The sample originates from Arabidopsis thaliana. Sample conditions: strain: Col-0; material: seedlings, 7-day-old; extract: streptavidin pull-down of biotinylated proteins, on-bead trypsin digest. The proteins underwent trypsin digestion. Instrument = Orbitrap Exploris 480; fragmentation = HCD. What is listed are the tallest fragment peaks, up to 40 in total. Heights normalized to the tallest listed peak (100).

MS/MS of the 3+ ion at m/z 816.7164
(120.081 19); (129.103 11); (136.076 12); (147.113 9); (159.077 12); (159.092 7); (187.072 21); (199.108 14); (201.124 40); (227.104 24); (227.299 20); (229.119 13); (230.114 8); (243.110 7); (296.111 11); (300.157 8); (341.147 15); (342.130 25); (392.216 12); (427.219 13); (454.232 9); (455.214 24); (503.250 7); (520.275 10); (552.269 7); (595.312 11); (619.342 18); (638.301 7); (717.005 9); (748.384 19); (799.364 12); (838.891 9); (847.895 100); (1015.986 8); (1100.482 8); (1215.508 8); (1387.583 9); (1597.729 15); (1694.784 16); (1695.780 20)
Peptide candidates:
- DAIPEN(+0.98)LPPLTADFAEDKDVC(+45.99)K - 85%
- DAIPENLPPLTADFAEDKDVC(+45.99)K selected as M+1 - 10%
A deamidated peptide is hard to tell from a heavier isotope of the unmodified one.
Molecular formula: C106H166N24O38S2
Theoretical neutral mass: 2447.1236 Da
Error: +1.5 ppm
Backbone bonds with an ion: 10 of 21
Order taken from the database: D1-A2, P4-L7, P9-L10, T11-A12, F14-D17, K18-V20
Identified fragments, taking the likeliest candidate:
y15^2+: 847.895
int. N(+0.98)L-CO: 201.124
int. PEN(+0.98): 342.130
int. PE: 227.104
int. IPEN(+0.98): 455.214
b2: 187.072
y15 iso1: 1695.780
F immonium: 120.081
y15: 1694.784
y14: 1597.729
int. PE-CO: 199.108
int. N(+0.98)L: 229.119
y14^2+: 799.364
a2: 159.077
y1-H2O: 129.103
int. PPLTAD: 595.312
y2: 296.111
y19^3+: 717.005
y12: 1387.583
y15-H2O^2+: 838.891
y1: 147.113
y10: 1215.508
b3: 300.157
y9: 1100.482
int. PEN(+0.98)LP: 552.269
y5: 638.301